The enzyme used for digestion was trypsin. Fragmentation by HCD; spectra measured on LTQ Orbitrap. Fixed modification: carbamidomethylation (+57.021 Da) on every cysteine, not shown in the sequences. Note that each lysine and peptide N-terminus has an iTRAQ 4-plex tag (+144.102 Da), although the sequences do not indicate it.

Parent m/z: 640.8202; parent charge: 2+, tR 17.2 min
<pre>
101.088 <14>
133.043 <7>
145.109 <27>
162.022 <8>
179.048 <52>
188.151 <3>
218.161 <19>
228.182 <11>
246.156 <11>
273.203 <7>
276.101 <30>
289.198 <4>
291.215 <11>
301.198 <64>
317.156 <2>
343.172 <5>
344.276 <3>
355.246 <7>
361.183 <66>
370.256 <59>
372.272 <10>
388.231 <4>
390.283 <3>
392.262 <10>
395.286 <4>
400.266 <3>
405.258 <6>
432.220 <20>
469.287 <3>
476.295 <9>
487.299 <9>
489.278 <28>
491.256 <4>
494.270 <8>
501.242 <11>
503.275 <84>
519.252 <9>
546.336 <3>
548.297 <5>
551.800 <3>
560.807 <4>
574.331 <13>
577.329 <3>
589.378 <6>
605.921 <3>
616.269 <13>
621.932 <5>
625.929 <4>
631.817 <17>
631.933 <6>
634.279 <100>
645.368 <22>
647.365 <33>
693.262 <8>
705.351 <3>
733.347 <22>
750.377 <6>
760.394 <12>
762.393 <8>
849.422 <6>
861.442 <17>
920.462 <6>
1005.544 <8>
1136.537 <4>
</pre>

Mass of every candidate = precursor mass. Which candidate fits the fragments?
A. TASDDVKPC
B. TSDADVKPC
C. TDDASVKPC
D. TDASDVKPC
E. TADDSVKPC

D (TDASDVKPC).

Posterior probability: 0.99
Annotated peaks:
634.279 b5
503.275 b7++
361.183 b2
370.256 internal-KP
179.048 y1
647.365 y4
276.101 y2
145.109 tag ion
733.347 b6
432.220 b3
218.161 a1
631.817 p-H2O++
616.269 b5-H2O
574.331 internal-SDVK
501.242 b4-H2O
246.156 b1
372.272 internal-VK
519.252 b4
487.299 internal-DVK
1005.544 b7
494.270 b7-H2O++
762.393 y5
133.043 immonium C(cam)
849.422 y6
920.462 y7
548.297 y3
343.172 b2-H2O
491.256 a4
344.276 internal-VK-CO
551.800 b8++
705.351 a6